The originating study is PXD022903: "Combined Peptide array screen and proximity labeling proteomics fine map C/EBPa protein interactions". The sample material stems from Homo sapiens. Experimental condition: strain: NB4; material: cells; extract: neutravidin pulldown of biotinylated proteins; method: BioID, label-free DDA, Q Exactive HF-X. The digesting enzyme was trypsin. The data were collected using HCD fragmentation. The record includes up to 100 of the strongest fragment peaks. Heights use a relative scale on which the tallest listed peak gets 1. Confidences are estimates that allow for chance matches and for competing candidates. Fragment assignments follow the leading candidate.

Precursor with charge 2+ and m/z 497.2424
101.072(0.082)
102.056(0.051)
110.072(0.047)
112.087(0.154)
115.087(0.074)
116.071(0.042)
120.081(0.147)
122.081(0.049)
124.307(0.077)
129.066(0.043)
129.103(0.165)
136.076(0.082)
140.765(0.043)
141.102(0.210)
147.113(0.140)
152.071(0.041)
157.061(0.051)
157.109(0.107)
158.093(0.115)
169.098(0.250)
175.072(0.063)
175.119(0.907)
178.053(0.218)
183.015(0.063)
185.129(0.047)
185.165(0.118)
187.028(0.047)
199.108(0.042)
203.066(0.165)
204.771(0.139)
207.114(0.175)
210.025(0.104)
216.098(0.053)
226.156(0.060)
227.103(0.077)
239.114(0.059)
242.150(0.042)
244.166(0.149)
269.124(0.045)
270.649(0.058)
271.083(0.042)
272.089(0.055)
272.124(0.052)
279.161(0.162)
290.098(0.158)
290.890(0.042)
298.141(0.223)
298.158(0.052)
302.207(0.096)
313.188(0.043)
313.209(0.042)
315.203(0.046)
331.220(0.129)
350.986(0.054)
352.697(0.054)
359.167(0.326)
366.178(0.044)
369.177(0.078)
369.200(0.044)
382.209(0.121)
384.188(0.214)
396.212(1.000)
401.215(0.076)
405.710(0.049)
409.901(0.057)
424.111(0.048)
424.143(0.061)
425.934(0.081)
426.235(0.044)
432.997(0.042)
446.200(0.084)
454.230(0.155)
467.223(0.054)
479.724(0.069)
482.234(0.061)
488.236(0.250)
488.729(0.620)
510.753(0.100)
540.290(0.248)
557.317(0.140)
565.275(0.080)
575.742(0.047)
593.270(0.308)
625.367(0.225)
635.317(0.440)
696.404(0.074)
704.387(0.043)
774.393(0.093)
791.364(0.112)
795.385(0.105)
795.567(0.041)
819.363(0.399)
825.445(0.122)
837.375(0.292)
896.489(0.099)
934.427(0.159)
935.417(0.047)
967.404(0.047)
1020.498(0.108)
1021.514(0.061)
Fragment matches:
y_1+: 175.119
y_2+: 331.220
y_4+: 557.317
y_4++: 279.161
y_5+: 704.387
y_5++: 352.697
y_6++: 396.212
b_2+: 203.066
b_3+: 290.098
b_7+: 819.363
y_1-H2O+: 157.109
y_1-NH3+: 158.093
y_2-H2O+: 313.209
y_4-NH3+: 540.290
y_4-NH3++: 270.649
y_6-NH3+: 774.393
b_3-H2O+: 272.089
a_2+: 175.072
a_7+: 791.364
precursor-H2O++: 488.236
precursor-NH3++: 488.729
E immonium: 102.056
R-NH3 immonium: 112.087
F immonium: 120.081
Candidate peptides: {"SDSFPERR": "possible"}
Measured neutral mass: 992.470 Da